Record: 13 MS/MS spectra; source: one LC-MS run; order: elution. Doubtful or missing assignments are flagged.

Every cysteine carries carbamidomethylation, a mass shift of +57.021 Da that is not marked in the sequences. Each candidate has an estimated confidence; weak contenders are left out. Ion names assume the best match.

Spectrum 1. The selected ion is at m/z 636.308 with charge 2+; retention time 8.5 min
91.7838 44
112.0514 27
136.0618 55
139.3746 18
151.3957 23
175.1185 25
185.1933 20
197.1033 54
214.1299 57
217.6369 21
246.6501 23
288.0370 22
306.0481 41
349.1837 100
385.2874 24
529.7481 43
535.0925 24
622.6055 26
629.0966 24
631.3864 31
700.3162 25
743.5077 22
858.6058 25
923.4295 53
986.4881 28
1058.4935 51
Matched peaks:
  175.1185 y(1)
  349.1837 y(3)
  1058.4935 y(10)
  529.7481 y(10) 2+
  214.1299 b(2)
  923.4295 b(9)
  197.1033 b(2)-NH3
Putative IDs:
1. GRPQGPSQDSSR (prob. 0.90)
Intensity explained: 42% | Species: Mus musculus

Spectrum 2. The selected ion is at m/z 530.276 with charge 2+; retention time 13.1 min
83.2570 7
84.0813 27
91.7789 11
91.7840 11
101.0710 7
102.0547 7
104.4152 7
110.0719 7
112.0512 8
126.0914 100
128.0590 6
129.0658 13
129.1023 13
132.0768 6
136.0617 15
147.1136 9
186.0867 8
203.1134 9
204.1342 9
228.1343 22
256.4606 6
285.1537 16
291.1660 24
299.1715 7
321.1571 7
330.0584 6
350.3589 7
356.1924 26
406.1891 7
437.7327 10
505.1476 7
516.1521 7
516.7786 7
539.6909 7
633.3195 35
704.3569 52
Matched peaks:
  704.3569 y(6)
  228.1343 b(3)
  285.1537 b(4)
  356.1924 b(5)
  299.1715 int. GLGA
  102.0547 immonium E
Putative IDs:
1. GGLGAEEASLR (prob. 0.90)
Intensity explained: 24% | Species: Mus musculus

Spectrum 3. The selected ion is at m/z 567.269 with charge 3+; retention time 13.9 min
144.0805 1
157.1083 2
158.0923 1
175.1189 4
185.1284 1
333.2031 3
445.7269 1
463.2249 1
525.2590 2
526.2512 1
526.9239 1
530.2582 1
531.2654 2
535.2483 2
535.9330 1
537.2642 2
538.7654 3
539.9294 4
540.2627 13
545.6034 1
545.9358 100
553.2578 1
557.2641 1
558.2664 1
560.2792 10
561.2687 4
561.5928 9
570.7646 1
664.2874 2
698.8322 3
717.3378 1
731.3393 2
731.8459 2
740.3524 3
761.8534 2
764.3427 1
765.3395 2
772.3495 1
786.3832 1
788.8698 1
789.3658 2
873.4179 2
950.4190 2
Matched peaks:
  175.1189 y(1)
  463.2249 y(4)
  560.2792 y(5)
  445.7269 y(8) 2+
  698.8322 y(14) 2+
  772.3495 y(15) 2+
  570.7646 b(11) 2+
  157.1083 y(1)-H2O
  158.0923 y(1)-NH3
  786.3832 y(7)-NH3
  873.4179 y(8)-NH3
  740.3524 y(15)-CH4SO 2+
  545.9358 precursor-CH4SO 3+
  561.2687 precursor-H2O 3+
  561.5928 precursor-NH3 3+
Putative IDs:
1. RM(ox)FGGSGTSSRPSSNR (prob. 0.90)
Intensity explained: 71% | Species: Mus musculus
Likely co-fragmented peptide: IANATEGSSER, 2+, precursor 567.77. Ions: b(2) 185.1284, y(5) 535.2483, y(6) 664.2874, y(7) 765.3395, y(9) 950.4190

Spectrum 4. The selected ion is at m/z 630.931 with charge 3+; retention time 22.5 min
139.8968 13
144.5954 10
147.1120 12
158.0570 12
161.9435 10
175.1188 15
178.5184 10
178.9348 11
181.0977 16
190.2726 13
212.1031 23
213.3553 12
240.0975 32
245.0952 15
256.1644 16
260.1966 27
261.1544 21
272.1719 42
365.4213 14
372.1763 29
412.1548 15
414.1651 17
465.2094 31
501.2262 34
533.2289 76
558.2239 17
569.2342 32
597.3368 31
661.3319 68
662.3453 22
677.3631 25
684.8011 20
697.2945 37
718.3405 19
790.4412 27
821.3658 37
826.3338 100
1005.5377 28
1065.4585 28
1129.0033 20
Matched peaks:
  147.1120 y(1)
  261.1544 y(2)
  465.2094 y(4)
  661.3319 y(6)
  821.3658 y(7)
  1065.4585 y(9)
  533.2289 y(9) 2+
  569.2342 b(5)
  697.2945 b(6)
  826.3338 b(7)
  597.3368 y(6)-CH4SO
  245.0952 int. PM(ox)
Putative IDs:
1. HSQTDQEPM(ox)CPVGM(ox)NK (prob. 0.99)
Intensity explained: 47% | Species: Mus musculus

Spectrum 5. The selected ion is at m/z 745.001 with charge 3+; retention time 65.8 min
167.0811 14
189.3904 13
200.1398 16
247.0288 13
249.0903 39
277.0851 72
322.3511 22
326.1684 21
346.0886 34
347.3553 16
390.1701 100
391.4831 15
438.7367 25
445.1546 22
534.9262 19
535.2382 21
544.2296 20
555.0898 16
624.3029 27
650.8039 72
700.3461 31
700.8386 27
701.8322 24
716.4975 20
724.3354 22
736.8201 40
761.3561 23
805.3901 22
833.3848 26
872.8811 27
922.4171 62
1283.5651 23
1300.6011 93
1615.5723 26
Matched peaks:
  624.3029 y(5)
  761.3561 y(6)
  1300.6011 y(11)
  650.8039 y(11) 2+
  700.3461 y(12) 2+
  872.8811 y(15) 2+
  922.4171 y(16) 2+
  277.0851 b(2)
  390.1701 b(3)
  736.8201 b(13) 2+
  1283.5651 y(11)-NH3
  326.1684 b(3)-CH4SO
  249.0903 a(2)
  346.0886 int. DDD
  445.1546 int. VDDD
Putative IDs:
1. M(ox)EIVDDDVPSFHAHGYQEK (prob. 0.90)
Intensity explained: 64% | Species: Mus musculus

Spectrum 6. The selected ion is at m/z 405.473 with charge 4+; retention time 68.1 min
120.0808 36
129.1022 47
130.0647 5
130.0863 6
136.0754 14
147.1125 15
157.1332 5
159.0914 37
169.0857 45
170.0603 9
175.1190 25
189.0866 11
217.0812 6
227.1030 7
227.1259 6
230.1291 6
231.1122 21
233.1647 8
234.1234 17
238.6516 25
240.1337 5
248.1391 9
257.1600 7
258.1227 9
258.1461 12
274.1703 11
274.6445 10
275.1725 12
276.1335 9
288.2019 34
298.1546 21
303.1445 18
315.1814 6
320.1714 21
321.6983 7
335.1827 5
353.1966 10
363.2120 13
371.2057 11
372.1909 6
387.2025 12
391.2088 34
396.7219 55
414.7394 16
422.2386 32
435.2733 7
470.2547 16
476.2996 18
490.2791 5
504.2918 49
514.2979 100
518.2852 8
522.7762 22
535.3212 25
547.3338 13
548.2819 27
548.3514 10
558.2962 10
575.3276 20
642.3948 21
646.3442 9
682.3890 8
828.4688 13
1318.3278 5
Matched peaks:
  175.1190 y(1)
  288.2019 y(2)
  514.2979 y(4)
  642.3948 y(5)
  321.6983 y(5) 2+
  828.4688 y(6)
  414.7394 y(6) 2+
  522.7762 y(8) 2+
  558.2962 y(9) 2+
  320.1714 b(2)
  391.2088 b(3)
  504.2918 b(4)
  575.3276 b(5)
  470.2547 y(7)-H2O 2+
  303.1445 b(2)-NH3
  387.2025 b(7)-H2O 2+
  363.2120 a(3)
  476.2996 a(4)
  547.3338 a(5)
  189.0866 int. SE-CO
  217.0812 int. SE
  227.1030 int. PE
  315.1814 int. WK
  136.0754 immonium Y
  159.0914 immonium W
Putative IDs:
1. YRALASEWKPEIR (prob. 0.99)
Intensity explained: 48% | Species: Mus musculus

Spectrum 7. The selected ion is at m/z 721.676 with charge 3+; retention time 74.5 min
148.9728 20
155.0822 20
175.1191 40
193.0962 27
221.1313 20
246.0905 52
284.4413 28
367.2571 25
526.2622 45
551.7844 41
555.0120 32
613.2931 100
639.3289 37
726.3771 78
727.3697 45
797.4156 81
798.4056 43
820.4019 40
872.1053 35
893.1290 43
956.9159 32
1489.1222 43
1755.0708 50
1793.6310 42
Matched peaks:
  175.1191 y(1)
  526.2622 y(4)
  613.2931 y(5)
  726.3771 y(6)
  797.4156 y(7)
  246.0905 b(2)
Putative IDs:
1. MNISRQEQDTYALSSYTR (prob. 0.90)
Intensity explained: 39% | Species: Mus musculus

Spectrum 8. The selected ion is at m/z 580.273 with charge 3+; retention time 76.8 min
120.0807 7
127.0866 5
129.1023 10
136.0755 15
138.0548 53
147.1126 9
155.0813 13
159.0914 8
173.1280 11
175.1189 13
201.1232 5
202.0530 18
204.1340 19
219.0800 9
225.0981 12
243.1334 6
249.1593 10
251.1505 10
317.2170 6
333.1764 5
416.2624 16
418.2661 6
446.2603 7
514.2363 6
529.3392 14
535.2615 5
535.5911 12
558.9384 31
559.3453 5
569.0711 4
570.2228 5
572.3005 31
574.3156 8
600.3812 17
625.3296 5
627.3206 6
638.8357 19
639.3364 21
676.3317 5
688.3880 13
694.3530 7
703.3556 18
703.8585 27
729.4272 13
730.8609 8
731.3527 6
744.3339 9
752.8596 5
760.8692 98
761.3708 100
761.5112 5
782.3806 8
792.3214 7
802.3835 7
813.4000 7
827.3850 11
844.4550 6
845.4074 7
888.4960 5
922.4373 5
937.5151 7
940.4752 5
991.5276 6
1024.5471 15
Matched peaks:
  175.1189 y(1)
  416.2624 y(3)
  529.3392 y(4)
  600.3812 y(5)
  729.4272 y(6)
  844.4550 y(7)
  991.5276 y(8)
  574.3156 y(9) 2+
  638.8357 y(10) 2+
  703.3556 y(11) 2+
  760.8692 y(12) 2+
  219.0800 b(2)
  570.2228 b(9) 2+
  694.3530 y(11)-H2O 2+
  155.0813 b(2)-CH4SO
  558.9384 precursor-CH4SO 3+
  120.0807 immonium F
  639.3364 y(10) 2+ isotope
  703.8585 y(11) 2+ isotope
  761.3708 y(12) 2+ isotope
Putative IDs:
1. AM(ox)DEERFDEAIQLR (prob. 0.99)
Intensity explained: 51% | Species: Mus musculus
Likely co-fragmented peptide: VSHVSTGGGASLELLEGK, 3+, precursor 580.98. Ions: y(1) 147.1126, y(2) 204.1340, y(3) 333.1764, y(4) 446.2603, y(5) 559.3453, y(6) 688.3880, b(9) 782.3806

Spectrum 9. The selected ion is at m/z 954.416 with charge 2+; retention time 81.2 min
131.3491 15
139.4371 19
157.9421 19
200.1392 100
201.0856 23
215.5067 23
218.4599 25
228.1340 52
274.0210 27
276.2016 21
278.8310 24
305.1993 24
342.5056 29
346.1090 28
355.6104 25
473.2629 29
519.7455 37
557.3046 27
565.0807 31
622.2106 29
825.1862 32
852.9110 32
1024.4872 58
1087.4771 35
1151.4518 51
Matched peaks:
  1151.4518 y(9)
  228.1340 b(2)
  200.1392 a(2)
Putative IDs:
1. NISEAELEEYTSTM(ox)M(ox)K (prob. 0.60)

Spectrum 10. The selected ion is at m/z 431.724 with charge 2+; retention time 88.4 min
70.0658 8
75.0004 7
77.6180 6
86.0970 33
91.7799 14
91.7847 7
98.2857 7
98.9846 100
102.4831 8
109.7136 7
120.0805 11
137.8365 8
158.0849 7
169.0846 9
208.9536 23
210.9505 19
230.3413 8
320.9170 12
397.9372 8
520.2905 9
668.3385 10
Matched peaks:
  520.2905 y(4)
  70.0658 immonium P
  86.0970 immonium L/I
  120.0805 immonium F
Putative IDs:
1. DLNPFTR (prob. 0.60)

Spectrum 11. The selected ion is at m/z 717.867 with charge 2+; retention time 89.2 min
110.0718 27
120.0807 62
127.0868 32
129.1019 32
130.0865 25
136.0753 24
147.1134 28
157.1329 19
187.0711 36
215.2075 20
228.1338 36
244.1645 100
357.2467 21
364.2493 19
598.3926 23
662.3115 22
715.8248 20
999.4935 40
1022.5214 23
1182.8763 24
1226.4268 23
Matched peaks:
  147.1134 y(1)
  244.1645 y(2)
  357.2467 y(3)
  598.3926 y(5)
  187.0711 b(2)
  129.1019 y(1)-H2O
  130.0865 y(1)-NH3
  228.1338 int. VQ
  120.0807 immonium F
Putative IDs:
1. GEVQM(ox)EFIQLPK (prob. 0.90)
Intensity explained: 55% | Species: Mus musculus

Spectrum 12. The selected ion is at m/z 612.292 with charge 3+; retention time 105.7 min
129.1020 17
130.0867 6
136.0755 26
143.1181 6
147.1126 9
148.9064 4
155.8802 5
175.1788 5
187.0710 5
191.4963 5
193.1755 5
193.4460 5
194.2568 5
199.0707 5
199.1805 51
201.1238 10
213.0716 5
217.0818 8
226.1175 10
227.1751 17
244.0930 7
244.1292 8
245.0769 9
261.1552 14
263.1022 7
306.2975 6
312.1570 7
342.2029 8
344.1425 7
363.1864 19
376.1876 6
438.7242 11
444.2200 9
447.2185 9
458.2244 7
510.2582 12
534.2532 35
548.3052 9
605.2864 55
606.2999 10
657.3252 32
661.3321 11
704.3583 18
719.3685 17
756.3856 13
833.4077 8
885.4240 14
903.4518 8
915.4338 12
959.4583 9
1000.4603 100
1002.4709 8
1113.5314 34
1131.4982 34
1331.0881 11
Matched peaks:
  147.1126 y(1)
  261.1552 y(2)
  447.2185 y(4)
  534.2532 y(5)
  605.2864 y(6)
  704.3583 y(7)
  833.4077 y(8)
  915.4338 b(7)
  458.2244 b(7) 2+
  1002.4709 b(8)
  1131.4982 b(9)
  129.1020 y(1)-H2O
  130.0867 y(1)-NH3
  244.1292 y(2)-NH3
  136.0755 immonium Y
Putative IDs:
1. GDYFRYLSEVASGENK (prob. 0.99)
Intensity explained: 34% | Species: Mus musculus

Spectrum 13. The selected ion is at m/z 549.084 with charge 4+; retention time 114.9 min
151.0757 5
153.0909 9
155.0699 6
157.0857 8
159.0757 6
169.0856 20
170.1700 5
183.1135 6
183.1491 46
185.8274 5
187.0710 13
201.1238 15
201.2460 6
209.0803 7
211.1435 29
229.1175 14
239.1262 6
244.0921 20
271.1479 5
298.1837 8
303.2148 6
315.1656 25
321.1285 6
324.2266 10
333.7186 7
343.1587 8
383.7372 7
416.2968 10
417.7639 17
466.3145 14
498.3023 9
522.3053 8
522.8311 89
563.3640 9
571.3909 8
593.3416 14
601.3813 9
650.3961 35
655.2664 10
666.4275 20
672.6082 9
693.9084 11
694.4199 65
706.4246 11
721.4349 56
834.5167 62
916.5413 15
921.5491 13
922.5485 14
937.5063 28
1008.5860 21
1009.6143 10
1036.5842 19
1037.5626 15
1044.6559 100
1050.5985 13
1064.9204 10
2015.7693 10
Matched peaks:
  303.2148 y(2)
  416.2968 y(3)
  563.3640 y(4)
  650.3961 y(5)
  721.4349 y(6)
  834.5167 y(7)
  417.7639 y(7) 2+
  1044.6559 y(9)
  522.8311 y(9) 2+
  693.9084 y(13) 2+
  229.1175 b(2)
  498.3023 b(4)
  298.1837 b(5) 2+
  694.4199 b(6)
  1050.5985 b(10)
  201.1238 a(2)
  666.4275 a(6)
  159.0757 int. AS
  183.1491 int. PI-CO
  187.0710 int. GE
  211.1435 int. PI
  244.0921 int. GEG
  324.2266 int. PIL
  343.1587 int. GEGV
  466.3145 int. LRPV
Putative IDs:
1. IDLRPVLGEGVPILASFLRK (prob. 0.98)
Intensity explained: 66% | Species: Mus musculus

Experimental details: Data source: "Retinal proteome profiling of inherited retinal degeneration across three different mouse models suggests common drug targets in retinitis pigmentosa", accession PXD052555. Sample: Mus musculus. Conditions of this sample: material: retina; genotype: Pde6b rd10 homozygous; health: retinitis pigmentosa model; time: postnatal day 38; setting: dark rearing to postnatal day 28, then cyclic light rearing for 9 days; sex: male. Enzymatic digestion was performed using trypsin. Recorded with HCD fragmentation (instrument: Q Exactive).